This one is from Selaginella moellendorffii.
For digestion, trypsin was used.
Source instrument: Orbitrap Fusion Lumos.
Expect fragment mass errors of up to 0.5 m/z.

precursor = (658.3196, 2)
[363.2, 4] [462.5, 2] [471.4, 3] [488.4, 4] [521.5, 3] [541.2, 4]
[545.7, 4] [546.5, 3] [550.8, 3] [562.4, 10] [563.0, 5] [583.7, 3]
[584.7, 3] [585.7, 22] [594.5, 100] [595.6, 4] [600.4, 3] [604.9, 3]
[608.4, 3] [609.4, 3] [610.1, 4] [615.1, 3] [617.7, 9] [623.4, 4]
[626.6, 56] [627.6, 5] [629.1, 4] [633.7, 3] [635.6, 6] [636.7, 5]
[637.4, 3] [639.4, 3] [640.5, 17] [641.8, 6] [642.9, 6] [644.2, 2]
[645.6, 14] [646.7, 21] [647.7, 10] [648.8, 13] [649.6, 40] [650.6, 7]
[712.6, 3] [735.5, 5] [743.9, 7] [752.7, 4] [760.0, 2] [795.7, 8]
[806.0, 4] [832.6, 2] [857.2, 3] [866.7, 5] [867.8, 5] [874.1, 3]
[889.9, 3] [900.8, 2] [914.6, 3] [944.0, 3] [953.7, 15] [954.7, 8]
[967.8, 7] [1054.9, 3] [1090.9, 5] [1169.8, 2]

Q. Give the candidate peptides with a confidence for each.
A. GAPHSASM[Oxidation]VLSDK
How sure: almost certain, 99%
Other possibilities: none in contention

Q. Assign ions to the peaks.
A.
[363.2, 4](unassigned) [462.5, 2](y4) [471.4, 3](unassigned) [488.4, 4](unassigned) [521.5, 3](b6) [541.2, 4](unassigned)
[545.7, 4](unassigned) [546.5, 3](unassigned) [550.8, 3](unassigned) [562.4, 10](unassigned) [563.0, 5](unassigned) [583.7, 3](unassigned)
[584.7, 3](unassigned) [585.7, 22](b12^2 or y11-H2O^2) [594.5, 100](y11^2) [595.6, 4](unassigned) [600.4, 3](unassigned) [604.9, 3](unassigned)
[608.4, 3](b7) [609.4, 3](unassigned) [610.1, 4](unassigned) [615.1, 3](unassigned) [617.7, 9](unassigned) [623.4, 4](unassigned)
[626.6, 56](unassigned) [627.6, 5](unassigned) [629.1, 4](unassigned) [633.7, 3](unassigned) [635.6, 6](unassigned) [636.7, 5](unassigned)
[637.4, 3](unassigned) [639.4, 3](unassigned) [640.5, 17](unassigned) [641.8, 6](unassigned) [642.9, 6](unassigned) [644.2, 2](unassigned)
[645.6, 14](unassigned) [646.7, 21](unassigned) [647.7, 10](unassigned) [648.8, 13](unassigned) [649.6, 40](p-H2O^2) [650.6, 7](unassigned)
[712.6, 3](unassigned) [735.5, 5](unassigned) [743.9, 7](unassigned) [752.7, 4](unassigned) [760.0, 2](unassigned) [795.7, 8](y7)
[806.0, 4](unassigned) [832.6, 2](unassigned) [857.2, 3](unassigned) [866.7, 5](y8) [867.8, 5](unassigned) [874.1, 3](unassigned)
[889.9, 3](unassigned) [900.8, 2](unassigned) [914.6, 3](unassigned) [944.0, 3](unassigned) [953.7, 15](y9) [954.7, 8](y9 isotope)
[967.8, 7](b10) [1054.9, 3](b11) [1090.9, 5](y10) [1169.8, 2](unassigned)

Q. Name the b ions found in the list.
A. b6, b7, b10 and b11.

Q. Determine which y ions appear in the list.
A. y4, y7, y8, y9, y10 and y11.

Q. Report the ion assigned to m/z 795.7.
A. m/z 795.7 = y7; the last 7 residues (SMVLSDK), charge 1+.

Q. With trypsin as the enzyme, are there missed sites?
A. None.